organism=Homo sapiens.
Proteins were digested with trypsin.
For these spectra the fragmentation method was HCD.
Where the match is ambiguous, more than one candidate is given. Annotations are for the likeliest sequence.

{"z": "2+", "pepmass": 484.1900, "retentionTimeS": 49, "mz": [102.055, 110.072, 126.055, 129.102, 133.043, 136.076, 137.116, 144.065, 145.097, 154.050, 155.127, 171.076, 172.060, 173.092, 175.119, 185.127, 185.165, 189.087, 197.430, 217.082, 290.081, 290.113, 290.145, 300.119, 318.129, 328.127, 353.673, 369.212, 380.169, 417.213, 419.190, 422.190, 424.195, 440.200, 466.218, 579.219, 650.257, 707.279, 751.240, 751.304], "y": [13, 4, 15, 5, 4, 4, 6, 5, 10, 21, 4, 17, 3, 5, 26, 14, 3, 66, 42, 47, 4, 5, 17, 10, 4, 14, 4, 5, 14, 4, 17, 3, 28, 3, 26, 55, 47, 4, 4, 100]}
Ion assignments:
| m/z | ion |
|---|---|
| 175.119 | y1 |
| 290.145 | y2 |
| 419.190 | y3 |
| 579.219 | y4 |
| 290.113 | y4^2+ |
| 650.257 | y5 |
| 751.304 | y6 |
| 217.082 | b2 |
| 318.129 | b3 |
| 300.119 | b3-18 |
| 189.087 | a2 |
| 145.097 | internal TA-28 |
| 173.092 | internal TA |
| 290.081 | internal C[Carbamidomethyl]E |
| 102.055 | E immonium |
| 133.043 | C(cam) immonium |
Possible identities:
#1 SETAC[Carbamidomethyl]EDR: 90%
Mods: carbamidomethylation on C5; Elemental formula: C35H58N12O18S; Theoretical neutral mass: 966.3713 Da; Intensity explained: 63%; Cleavages seen: 6 of 7; From protein: Uridine-cytidine kinase-like 1 (UCKL1, Q9NWZ5); Residues: 31-38; Taxon: Homo sapiens; Precursor neutral mass: 966.365 Da; Order not shown by the fragments: S1-E2